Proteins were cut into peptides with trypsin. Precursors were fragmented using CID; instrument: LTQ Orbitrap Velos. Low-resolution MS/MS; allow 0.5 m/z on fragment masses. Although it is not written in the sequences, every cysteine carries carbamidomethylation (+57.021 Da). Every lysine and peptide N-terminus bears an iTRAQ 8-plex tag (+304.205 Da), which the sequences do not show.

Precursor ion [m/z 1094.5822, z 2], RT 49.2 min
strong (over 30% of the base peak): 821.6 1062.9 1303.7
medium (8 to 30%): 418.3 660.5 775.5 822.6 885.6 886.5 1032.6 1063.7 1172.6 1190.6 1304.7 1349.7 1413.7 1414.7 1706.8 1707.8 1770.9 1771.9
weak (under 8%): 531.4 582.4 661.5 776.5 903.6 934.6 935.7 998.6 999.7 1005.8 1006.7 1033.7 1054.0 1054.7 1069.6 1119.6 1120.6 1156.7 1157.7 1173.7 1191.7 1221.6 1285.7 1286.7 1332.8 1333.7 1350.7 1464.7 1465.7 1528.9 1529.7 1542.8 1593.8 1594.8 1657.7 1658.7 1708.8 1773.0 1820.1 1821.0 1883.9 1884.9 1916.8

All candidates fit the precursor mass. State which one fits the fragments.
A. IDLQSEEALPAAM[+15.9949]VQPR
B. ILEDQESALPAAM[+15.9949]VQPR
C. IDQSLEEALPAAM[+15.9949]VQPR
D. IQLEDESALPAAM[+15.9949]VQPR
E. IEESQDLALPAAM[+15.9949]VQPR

Choose B, ILEDQESALPAAM[+15.9949]VQPR.

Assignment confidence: almost certain, 99%
Fragment ions: 418.3: b1, 531.4: b2, 660.5: b3, 661.5: b3 isotope, 775.5: b4, 776.5: b4 isotope, 885.6: b5-H2O or y8, 903.6: b5, 998.6: y9, 999.7: y9 isotope, 1032.6: b6, 1033.7: b6 isotope, 1069.6: y10, 1119.6: b7, 1120.6: b7 isotope, 1156.7: y11, 1157.7: y11 isotope, 1172.6: b8-H2O, 1190.6: b8, 1191.7: b8 isotope, 1303.7: b9, 1304.7: b9 isotope, 1413.7: y13, 1414.7: y13 isotope, 1528.9: y14, 1529.7: y14 isotope, 1542.8: b12, 1657.7: y15, 1658.7: y15 isotope, 1770.9: y16, 1771.9: b14-NH3, 1773.0: b14-NH3 isotope